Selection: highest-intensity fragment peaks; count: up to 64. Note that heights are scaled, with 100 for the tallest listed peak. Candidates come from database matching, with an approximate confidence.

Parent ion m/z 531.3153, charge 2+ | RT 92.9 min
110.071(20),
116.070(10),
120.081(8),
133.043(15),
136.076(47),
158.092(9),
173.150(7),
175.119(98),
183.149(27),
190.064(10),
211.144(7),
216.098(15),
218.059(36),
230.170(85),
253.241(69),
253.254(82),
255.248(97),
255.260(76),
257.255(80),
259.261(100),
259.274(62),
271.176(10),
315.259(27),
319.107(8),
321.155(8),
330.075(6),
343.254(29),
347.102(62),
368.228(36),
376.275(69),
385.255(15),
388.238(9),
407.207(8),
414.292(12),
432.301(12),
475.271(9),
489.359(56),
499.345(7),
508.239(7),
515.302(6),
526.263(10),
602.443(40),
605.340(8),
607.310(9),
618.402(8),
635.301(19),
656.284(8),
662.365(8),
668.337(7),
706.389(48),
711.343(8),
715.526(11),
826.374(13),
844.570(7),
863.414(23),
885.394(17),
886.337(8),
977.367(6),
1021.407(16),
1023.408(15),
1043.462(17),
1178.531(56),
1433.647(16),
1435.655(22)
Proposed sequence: C[+57.0215]GELLIK[+229.1629]
Match probability: 50%
Next best: C[+57.0215]GELLLK[+229.1629] 50%
Precursor neutral mass: 1060.616 Da
Interpreted peaks (first sequence): a1 = 133.043; a2 = 190.064; b2 = 218.059; tag ion = 230.170; a3 = 319.107; b3 = 347.102; y1 = 376.275; y2 = 489.359; y3 = 602.443; b6-H2O = 668.337; y4 = 715.526; y5 = 844.570

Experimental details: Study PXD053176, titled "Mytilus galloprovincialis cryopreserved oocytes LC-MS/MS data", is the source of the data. The sample under study is from Mytilus galloprovincialis. Sample details: material: oocytes; multiplexed conditions: seawater control, DMSO 1.5 M, ethylene glycol 1.5 M, each cryoprotectant with flash freezing or monitored slow freezing; fraction: 3. The protease used was trypsin. Acquisition instrument: LTQ Orbitrap Elite.